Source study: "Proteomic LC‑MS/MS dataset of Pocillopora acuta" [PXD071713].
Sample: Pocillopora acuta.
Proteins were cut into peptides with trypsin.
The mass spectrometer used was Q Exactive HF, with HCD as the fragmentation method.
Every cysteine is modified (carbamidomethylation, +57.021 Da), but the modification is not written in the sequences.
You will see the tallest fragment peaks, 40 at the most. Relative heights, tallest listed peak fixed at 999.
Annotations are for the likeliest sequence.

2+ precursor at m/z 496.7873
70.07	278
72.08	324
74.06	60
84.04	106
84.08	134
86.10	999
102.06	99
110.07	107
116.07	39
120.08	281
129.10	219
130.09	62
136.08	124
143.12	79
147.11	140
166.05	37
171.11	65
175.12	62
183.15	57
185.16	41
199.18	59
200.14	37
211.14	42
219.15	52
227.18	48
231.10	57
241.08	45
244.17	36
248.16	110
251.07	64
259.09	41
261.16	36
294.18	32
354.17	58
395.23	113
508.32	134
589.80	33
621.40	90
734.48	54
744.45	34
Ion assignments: 147.11 [y1 +K], 248.16 [y2 +T], 395.23 [y3 +F], 508.32 [y4 +L], 621.40 [y5 +L], 734.48 [y6 +L], 259.09 [b2 +EE], 129.10 [y1-H2O], 130.09 [y1-NH3], 241.08 [b2-H2O], 354.17 [b3-H2O], 102.06 [a1], 231.10 [a2], 199.18 [internal-LL-CO], 227.18 [internal-LL], 74.06 [imm(T)], 84.04 [imm(E-H2O)], 84.08 [imm(K-NH3)], 86.10 [imm(L/I)], 120.08 [imm(F)]
Interpretation: EELLLFTK, confident, 99%
Molecular formula: C47H77N9O14; Calculated monoisotopic mass: 991.5590 Da; Bond coverage: 6 of 7; Source protein: Uncharacterized protein (pdam_00014282, A0A3M6V481); Residues: 186-193; Order not fixed by the main ion series: none